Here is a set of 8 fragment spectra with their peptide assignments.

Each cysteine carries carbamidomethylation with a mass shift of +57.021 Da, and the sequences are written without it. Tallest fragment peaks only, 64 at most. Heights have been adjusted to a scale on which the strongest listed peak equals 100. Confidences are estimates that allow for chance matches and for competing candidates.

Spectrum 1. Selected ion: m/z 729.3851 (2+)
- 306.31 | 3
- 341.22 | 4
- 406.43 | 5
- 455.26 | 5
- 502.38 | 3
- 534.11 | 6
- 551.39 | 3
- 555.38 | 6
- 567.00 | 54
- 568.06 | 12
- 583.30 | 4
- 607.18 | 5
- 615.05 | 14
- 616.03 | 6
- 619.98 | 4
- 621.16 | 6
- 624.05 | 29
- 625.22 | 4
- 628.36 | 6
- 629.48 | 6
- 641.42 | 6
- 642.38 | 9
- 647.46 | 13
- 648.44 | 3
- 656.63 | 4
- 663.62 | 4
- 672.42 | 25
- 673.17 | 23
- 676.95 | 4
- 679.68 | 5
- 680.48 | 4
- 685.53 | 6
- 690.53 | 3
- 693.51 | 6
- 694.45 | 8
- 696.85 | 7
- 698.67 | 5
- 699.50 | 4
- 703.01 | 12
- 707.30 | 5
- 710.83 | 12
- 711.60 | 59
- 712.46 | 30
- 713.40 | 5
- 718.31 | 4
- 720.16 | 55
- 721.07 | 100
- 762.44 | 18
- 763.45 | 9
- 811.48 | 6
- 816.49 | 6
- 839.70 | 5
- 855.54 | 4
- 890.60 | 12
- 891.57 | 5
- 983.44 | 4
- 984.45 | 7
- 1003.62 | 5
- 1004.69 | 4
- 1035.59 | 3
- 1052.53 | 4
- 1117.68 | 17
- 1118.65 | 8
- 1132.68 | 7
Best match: NPENLKDLQSTAK
ID confidence: 0.99
Molecular formula: C61H104N18O23
Organism: Magallana gigas
Measured neutral mass: 1456.756 Da
Peak labels:
mz,ion
647.46,y6
762.44,y7
890.60,y8
1003.62,y9
502.38,y9++
1117.68,y10
624.05,y11++
672.42,y12++
341.22,b3
455.26,b4
811.48,b7
1052.53,b9
629.48,y6-H2O
615.05,y11-H2O++
551.39,b5-NH3
1035.59,b9-NH3
720.16,parent-H2O++
648.44,y6 M+1
763.45,y7 M+1
891.57,y8 M+1
1118.65,y10 M+1

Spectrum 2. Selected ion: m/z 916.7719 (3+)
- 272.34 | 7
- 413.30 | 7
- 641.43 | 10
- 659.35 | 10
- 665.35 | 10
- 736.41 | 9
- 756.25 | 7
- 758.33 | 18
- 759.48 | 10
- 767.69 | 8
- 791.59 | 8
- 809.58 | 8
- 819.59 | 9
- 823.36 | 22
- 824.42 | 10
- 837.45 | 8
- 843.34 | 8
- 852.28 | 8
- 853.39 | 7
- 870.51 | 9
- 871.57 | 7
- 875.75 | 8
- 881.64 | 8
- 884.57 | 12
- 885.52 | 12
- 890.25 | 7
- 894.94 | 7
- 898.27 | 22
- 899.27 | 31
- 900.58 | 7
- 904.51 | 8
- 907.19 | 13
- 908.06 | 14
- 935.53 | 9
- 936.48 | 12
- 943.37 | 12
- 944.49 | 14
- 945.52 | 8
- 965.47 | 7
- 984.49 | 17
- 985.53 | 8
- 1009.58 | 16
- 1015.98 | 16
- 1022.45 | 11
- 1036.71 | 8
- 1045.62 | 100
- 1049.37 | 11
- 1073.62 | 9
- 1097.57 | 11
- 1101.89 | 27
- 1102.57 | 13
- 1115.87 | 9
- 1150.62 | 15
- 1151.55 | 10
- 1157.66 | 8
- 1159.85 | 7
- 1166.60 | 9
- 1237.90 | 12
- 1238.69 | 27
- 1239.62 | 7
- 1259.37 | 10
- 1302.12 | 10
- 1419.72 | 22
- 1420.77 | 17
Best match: DSITELPNQLDANVSEGGENFSVGQK
ID confidence: 0.99
Molecular formula: C115H182N32O46
Measured neutral mass: 2747.294 Da
Peak labels:
mz,ion
665.35,y6
965.47,y9
1022.45,y10
1238.69,y12
819.59,y16++
875.75,y17++
1045.62,y20++
1101.89,y21++
1166.60,y22++
659.35,b6
756.25,b7
870.51,b8
1115.87,b21++
1159.85,b22++
1237.90,b24++
413.30,y4-H2O
1157.66,y22-H2O++
641.43,b6-H2O
1150.62,b22-H2O++
1239.62,y12 M+1

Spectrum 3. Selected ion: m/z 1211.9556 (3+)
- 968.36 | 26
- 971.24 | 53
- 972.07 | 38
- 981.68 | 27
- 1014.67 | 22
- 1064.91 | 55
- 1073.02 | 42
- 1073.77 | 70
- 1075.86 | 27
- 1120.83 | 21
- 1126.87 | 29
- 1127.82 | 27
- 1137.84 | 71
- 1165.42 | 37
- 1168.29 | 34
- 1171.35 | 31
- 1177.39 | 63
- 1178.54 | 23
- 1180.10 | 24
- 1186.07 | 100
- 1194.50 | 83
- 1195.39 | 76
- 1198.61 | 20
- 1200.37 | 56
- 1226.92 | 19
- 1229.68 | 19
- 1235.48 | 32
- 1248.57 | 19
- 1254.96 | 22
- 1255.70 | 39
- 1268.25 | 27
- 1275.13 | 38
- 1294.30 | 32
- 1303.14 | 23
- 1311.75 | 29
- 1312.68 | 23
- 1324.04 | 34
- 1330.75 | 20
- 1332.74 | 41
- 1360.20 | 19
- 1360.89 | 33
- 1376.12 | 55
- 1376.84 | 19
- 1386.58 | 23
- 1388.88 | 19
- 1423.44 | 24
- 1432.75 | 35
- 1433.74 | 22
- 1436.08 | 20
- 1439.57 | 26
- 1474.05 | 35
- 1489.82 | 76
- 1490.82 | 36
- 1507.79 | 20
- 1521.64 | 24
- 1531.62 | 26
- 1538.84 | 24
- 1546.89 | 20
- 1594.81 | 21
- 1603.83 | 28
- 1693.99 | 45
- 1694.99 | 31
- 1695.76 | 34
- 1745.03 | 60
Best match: IDNADELLESFLEGFQDENTQVQLQLLTAIVK
ID confidence: 0.90
Molecular formula: C161H257N39O56
Measured neutral mass: 3632.845 Da
Peak labels:
mz,ion
1126.87,y10
971.24,y17++
1073.02,y19++
1137.84,y20++
1194.50,y21++
1376.12,y24++
1432.75,y25++
1489.82,b13
1546.89,b14
1693.99,b15
1254.96,b22++
1439.57,b25++
981.68,y9-NH3
1423.44,y25-H2O++
1490.82,b13 M+1

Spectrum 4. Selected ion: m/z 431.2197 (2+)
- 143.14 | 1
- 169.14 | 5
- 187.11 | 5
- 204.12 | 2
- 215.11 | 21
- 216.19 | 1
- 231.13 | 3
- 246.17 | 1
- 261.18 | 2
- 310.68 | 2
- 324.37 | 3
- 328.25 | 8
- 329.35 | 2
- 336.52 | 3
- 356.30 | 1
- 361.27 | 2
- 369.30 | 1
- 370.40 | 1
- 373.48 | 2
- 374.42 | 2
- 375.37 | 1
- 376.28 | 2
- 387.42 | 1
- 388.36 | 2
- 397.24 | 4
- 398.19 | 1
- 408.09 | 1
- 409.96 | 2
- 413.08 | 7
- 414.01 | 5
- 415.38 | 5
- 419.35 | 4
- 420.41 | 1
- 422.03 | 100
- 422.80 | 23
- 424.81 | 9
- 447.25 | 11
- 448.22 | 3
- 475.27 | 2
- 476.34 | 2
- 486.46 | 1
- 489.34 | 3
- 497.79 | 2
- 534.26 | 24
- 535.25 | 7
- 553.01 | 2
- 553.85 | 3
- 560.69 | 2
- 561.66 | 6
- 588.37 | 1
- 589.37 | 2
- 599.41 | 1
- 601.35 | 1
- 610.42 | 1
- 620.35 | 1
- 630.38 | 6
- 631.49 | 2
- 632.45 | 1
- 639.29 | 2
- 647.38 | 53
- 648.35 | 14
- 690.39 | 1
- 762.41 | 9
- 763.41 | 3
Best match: VDLSADGGK
ID confidence: 0.99
Molecular formula: C35H60N10O15
Measured neutral mass: 860.425 Da
Peak labels:
mz,ion
204.12,y2
261.18,y3
376.28,y4
447.25,y5
534.26,y6
647.38,y7
324.37,y7++
762.41,y8
215.11,b2
328.25,b3
415.38,b4
397.24,b4-H2O
422.03,parent-H2O++
398.19,b4-H2O M+1
448.22,y5 M+1
535.25,y6 M+1
648.35,y7 M+1
763.41,y8 M+1

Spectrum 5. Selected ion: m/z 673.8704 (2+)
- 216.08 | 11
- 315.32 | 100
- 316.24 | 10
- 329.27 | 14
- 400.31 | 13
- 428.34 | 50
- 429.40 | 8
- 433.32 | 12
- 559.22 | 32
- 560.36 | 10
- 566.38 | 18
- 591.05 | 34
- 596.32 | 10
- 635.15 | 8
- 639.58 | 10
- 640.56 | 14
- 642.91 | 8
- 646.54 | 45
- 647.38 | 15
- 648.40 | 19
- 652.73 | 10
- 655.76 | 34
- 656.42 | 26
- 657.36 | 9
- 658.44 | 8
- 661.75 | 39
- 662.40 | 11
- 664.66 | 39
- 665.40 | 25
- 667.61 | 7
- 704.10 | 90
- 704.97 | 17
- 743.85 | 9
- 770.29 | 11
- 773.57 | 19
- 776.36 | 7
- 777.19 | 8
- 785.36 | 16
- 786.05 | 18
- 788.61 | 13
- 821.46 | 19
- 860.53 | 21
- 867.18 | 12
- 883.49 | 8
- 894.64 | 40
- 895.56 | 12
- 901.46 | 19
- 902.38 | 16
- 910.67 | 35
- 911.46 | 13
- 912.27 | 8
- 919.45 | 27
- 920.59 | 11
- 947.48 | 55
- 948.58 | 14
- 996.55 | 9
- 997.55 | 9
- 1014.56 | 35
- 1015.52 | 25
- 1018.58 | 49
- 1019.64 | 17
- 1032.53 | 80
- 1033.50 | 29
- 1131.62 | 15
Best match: TNIASSTIMIPAK
ID confidence: 0.99
Molecular formula: C58H103N15O19S
Measured neutral mass: 1345.726 Da
Peak labels:
mz,ion
315.32,y3
428.34,y4
559.22,y5
773.57,y7
860.53,y8
947.48,y9
1018.58,y10
1131.62,y11
566.38,y11++
216.08,b2
329.27,b3
400.31,b4
919.45,b9
1032.53,b10
901.46,b9-H2O
1014.56,b10-H2O
664.66,parent-H2O++
429.40,y4 M+1
560.36,y5 M+1
920.59,b9 M+1
948.58,y9 M+1
1019.64,y10 M+1
1033.50,b10 M+1

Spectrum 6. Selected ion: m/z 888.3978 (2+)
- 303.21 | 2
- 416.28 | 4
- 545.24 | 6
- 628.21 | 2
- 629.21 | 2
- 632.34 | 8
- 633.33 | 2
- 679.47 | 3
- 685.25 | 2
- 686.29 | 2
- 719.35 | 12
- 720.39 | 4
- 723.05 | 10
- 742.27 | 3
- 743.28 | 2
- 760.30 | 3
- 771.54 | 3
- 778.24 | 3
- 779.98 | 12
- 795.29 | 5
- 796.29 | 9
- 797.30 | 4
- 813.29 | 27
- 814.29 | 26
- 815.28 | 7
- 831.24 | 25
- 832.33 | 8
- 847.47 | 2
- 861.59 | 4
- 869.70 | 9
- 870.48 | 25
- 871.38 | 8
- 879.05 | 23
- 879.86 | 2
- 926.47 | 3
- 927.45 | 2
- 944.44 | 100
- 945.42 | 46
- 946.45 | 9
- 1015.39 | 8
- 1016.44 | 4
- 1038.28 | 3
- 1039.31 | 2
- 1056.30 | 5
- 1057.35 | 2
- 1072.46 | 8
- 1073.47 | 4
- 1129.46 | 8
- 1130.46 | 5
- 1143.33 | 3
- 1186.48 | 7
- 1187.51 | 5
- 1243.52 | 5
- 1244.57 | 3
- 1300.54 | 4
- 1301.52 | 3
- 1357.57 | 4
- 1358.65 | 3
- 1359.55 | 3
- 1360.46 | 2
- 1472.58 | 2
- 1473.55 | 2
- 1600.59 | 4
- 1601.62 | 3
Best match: DTNSGGGGGGAPQSSELQR picked at isotope +1
ID confidence: 0.90
Molecular formula: C68H111N25O31
Measured neutral mass: 1774.781 Da (M+1 peak)
Peak labels:
mz,ion
416.28,y3
545.24,y4
632.34,y5
719.35,y6
847.47,y7
944.44,y8
1015.39,y9
1072.46,y10
1129.46,y11
1186.48,y12
1243.52,y13
1300.54,y14
1357.57,y15
679.47,y15++
723.05,y16++
779.98,y17++
760.30,b10
831.24,b11
1056.30,b13
1143.33,b14
1472.58,b17
1600.59,b18
926.47,y8-H2O
628.21,b8-H2O
629.21,b8-NH3
685.25,b9-H2O
686.29,b9-NH3
742.27,b10-H2O
813.29,b11-H2O
1038.28,b13-H2O
879.05,parent-H2O++
633.33,y5 M+1
720.39,y6 M+1
832.33,b11 M+1
945.42,y8 M+1
1016.44,y9 M+1
1057.35,b13 M+1
1073.47,y10 M+1
1130.46,y11 M+1
1187.51,y12 M+1
1244.57,y13 M+1
1301.52,y14 M+1
1358.65,y15 M+1
1473.55,b17 M+1
1601.62,b18 M+1

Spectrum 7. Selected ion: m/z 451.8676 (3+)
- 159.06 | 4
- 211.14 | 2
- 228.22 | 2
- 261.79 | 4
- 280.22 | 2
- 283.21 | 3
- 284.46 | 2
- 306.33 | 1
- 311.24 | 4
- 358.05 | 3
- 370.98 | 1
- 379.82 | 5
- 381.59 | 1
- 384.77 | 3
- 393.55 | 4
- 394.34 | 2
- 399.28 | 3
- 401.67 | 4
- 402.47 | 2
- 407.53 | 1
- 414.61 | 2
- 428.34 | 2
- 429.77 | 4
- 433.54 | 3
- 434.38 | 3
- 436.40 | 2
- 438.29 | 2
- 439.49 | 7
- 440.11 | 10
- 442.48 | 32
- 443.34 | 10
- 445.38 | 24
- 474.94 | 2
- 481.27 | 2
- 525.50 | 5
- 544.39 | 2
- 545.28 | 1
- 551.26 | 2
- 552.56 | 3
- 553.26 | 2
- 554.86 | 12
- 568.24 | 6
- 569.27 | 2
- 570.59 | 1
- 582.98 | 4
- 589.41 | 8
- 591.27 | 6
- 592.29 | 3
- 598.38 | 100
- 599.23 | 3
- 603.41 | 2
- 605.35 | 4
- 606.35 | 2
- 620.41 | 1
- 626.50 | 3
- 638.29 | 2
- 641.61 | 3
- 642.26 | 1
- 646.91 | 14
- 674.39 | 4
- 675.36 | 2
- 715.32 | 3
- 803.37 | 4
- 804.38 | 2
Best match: ASPHDMFSNYGK
ID confidence: 0.99
Molecular formula: C59H84N16O19S
Measured neutral mass: 1352.581 Da
Peak labels:
mz,ion
568.24,y5
715.32,y6
598.38,y10++
159.06,b2
551.26,y5-NH3
589.41,y10-H2O++
569.27,y5 M+1

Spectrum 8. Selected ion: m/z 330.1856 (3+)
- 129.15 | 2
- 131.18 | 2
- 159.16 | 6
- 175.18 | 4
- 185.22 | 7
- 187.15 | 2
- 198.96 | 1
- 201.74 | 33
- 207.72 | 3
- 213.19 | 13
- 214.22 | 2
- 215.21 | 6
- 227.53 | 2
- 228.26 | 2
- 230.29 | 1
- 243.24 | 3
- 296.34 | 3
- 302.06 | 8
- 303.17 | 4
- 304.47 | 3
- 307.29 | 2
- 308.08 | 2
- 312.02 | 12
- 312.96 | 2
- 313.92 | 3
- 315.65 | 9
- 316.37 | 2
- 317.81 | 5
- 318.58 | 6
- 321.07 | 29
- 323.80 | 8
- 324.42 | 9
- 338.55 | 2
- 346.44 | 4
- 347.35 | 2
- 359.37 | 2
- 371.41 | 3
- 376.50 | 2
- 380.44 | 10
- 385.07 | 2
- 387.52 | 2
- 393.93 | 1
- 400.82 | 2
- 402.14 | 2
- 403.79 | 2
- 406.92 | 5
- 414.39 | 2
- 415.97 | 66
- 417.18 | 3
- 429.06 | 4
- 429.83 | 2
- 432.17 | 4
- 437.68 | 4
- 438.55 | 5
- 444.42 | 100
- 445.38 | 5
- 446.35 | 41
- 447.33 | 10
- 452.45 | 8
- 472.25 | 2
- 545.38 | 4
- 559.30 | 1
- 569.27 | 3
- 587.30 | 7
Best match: TGAELDVKR
ID confidence: 0.99
Molecular formula: C41H73N13O15
Organism: Magallana gigas
Measured neutral mass: 987.535 Da
Peak labels:
mz,ion
175.18,y1
201.74,y3++
315.65,y5++
380.44,y6++
415.97,y7++
444.42,y8++
159.16,b2
472.25,b5
587.30,b6
324.42,parent-H2O+++

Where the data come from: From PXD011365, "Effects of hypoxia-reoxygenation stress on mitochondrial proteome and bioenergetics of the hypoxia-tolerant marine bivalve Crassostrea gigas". The sample originates from Magallana gigas. Protease: trypsin. Fragment masses are of low resolution, good to about 0.5 m/z.